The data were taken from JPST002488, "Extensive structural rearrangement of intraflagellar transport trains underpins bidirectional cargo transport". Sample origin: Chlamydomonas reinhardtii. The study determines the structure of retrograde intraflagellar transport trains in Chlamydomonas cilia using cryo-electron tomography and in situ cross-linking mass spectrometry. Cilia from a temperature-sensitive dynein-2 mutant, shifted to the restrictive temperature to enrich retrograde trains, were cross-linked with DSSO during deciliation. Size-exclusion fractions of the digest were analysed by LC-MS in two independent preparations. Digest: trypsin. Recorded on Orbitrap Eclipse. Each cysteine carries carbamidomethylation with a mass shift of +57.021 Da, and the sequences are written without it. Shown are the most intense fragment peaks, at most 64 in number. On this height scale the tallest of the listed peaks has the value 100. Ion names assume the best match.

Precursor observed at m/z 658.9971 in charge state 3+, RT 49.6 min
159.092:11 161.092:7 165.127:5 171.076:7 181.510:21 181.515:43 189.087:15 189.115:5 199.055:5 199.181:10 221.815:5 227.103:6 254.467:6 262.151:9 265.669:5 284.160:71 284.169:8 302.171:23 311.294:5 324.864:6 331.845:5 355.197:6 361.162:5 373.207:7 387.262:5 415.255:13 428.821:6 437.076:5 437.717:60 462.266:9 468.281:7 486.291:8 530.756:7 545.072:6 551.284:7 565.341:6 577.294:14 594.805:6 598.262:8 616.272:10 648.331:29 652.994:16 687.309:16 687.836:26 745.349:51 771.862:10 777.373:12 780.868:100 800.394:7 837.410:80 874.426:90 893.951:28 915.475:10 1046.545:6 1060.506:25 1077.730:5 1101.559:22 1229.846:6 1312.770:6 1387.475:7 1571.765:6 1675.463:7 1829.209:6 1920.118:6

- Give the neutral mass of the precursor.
  Using (m/z − 1.00728) × 3, the mass is 1973.969 Da.

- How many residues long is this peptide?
  It contains 18 residues.

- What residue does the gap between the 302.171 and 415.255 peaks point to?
  The gap is 113.084, which matches leucine or isoleucine (L/I), residue mass 113.084.

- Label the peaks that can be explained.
    262.151 y2
  462.266 y4
  577.294 y5
  648.331 y6
  777.373 y7
  874.426 y8
  437.717 y8^2+
  1060.506 y9
  530.756 y9^2+
  594.805 y10^2+
  687.836 y12^2+
  745.349 y13^2+
  780.868 y14^2+
  837.410 y15^2+
  893.951 y16^2+
  189.087 b2
  302.171 b3
  415.255 b4
  486.291 b5
  915.475 b9
  1101.559 b10
  551.284 b10^2+
  771.862 y14-H2O^2+
  171.076 b2-H2O
  284.160 b3-H2O
  468.281 b5-H2O
  161.092 a2
  387.262 a4
  652.994 precursor-H2O^3+
  227.103 int PE
  159.092 W immonium

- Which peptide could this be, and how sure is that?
  STLLADGEKWPEADTVSR
Assignment confidence: 0.99

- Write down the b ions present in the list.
  b2, b3, b4, b5, b9 and b10.

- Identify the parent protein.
  Central pair complex 1 (CPC1, Q6J4H1), residues 1713 to 1730.

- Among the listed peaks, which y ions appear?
  y2, y4, y5, y6, y7, y8, y9, y10, y12, y13, y14, y15 and y16.